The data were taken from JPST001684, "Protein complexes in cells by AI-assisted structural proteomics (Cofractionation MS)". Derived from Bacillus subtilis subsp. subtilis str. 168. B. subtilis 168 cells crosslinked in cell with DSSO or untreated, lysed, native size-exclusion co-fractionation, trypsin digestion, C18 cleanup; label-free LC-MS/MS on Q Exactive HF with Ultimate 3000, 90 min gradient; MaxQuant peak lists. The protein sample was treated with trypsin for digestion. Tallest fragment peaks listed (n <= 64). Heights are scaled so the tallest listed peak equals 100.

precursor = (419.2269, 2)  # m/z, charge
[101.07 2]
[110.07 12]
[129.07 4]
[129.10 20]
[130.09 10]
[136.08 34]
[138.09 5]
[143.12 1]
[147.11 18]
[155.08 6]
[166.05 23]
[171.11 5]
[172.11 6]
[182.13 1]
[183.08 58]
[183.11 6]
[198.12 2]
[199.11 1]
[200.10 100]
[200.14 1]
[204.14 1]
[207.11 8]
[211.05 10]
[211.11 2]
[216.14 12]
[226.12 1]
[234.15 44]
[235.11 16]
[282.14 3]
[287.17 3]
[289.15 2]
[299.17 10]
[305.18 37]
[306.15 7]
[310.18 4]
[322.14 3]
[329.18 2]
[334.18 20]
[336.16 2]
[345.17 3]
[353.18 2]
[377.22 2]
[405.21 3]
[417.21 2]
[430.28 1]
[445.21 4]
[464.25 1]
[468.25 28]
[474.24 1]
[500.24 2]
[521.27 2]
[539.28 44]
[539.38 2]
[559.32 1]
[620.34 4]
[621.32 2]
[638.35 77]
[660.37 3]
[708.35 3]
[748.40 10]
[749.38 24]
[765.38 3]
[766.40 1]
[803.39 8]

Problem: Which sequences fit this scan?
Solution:
- AQVAYASK | 99%

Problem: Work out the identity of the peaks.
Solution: 101.07 = immonium Q, 129.10 = y1-H2O, 130.09 = y1-NH3, 136.08 = immonium Y, 143.12 = int VA-CO, 147.11 = y1, 171.11 = int VA, 172.11 = a2, 183.08 = b2-NH3, 200.10 = b2, 207.11 = int AY-CO, 216.14 = y2-H2O, 234.15 = y2, 235.11 = int AY, 282.14 = b3-NH3, 287.17 = y3-H2O, 299.17 = b3, 305.18 = y3, 306.15 = int AYA, 322.14 = int YAS, 334.18 = int VAY, 353.18 = b4-NH3, 405.21 = int VAYA, 468.25 = y4, 521.27 = y5-H2O, 539.28 = y5, 620.34 = y6-H2O, 621.32 = y6-NH3, 638.35 = y6, 748.40 = y7-H2O, 749.38 = y7-NH3

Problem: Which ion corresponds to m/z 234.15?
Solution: At m/z 234.15: y2, corresponding to the last 2 residues (SK), charge 1+.

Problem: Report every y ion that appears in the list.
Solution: y1, y2, y3, y4, y5 and y6.